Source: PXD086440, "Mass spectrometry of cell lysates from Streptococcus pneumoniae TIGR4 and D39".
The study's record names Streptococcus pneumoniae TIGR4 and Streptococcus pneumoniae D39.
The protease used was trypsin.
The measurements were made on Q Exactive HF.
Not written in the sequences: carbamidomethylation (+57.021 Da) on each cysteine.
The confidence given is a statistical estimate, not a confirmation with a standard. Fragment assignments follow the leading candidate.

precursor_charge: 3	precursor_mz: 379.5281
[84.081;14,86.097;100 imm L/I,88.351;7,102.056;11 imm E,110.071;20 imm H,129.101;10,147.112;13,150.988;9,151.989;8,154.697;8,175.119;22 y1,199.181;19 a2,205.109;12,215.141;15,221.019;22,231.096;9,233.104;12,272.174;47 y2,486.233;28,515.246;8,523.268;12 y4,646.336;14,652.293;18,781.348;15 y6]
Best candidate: IIEEENHPR [fairly confident]
PTMs: none
Molecular formula: C48H77N15O17
Cleavages seen: 4 of 8
Taxon: Streptococcus pneumoniae
Observed mass: 1135.562 Da